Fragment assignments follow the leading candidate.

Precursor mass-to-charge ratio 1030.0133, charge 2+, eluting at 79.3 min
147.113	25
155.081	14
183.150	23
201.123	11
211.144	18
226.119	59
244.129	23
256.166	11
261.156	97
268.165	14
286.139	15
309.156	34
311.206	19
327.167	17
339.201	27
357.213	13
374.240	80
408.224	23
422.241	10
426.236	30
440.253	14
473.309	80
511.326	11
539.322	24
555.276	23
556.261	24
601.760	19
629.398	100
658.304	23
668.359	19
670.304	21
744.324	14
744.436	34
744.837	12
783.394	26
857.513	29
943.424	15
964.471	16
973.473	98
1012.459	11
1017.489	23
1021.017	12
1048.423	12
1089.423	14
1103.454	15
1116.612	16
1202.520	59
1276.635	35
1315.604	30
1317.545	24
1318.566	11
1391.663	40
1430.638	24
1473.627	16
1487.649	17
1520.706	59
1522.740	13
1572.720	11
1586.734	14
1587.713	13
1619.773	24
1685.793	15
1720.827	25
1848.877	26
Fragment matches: y6 (629.40), y18 2+ (973.47), y2 (261.16), y4 (473.31), y3 (374.24), int PGA (226.12), y13 (1520.71), b11 (1202.52), y12 (1391.66), y11 (1276.64), y7 (744.44), int PGATV (426.24), b12 (1315.60), y8 (857.51), b4 (339.20), y17 (1848.88), b8 (783.39), y1 (147.11), y15 (1720.83), b6 (539.32), y14 (1619.77), b13 (1430.64), a2 (183.15), y2-NH3 (244.13), int PGATVE (555.28), a4 (311.21), b7 (668.36), b2 (211.14), b14 (1487.65), int PGAT (327.17), y18-H2O 2+ (964.47), y10 (1116.61), b10 (1103.45), int IDG (286.14), b16 (1685.79), b9 (943.42), b15 (1586.73), b3 (268.17), int PG (155.08), b5 (440.25), y3-NH3 (357.21), precursor-H2O 2+ (1021.02), int GVV (256.17), int TV (201.12), a6 (511.33), b5-H2O (422.24)
Proposed sequence: IPGATVEDC(+57.02)C(+57.02)VIDGVVLNK (almost certain, 99%)
PTMs: carbamidomethylation on C9 and carbamidomethylation on C10
Elemental formula: C87H147N23O30S2
Monoisotopic mass: 2058.0126 Da
Intensity explained: 82%
From protein: T-complex protein 1 subunit gamma (GL50803_0017411, A8B8R9)
Residues the ladder does not order: none

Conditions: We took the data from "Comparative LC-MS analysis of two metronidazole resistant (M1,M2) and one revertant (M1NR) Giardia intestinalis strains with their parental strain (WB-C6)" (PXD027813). Source organism: Giardia lamblia ATCC 50803. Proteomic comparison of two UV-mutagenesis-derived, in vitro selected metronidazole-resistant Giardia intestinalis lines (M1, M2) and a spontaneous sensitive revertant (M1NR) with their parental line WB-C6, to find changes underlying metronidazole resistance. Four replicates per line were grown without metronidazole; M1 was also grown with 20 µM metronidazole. The protease here was trypsin. Instrument: Q Exactive Plus, HCD.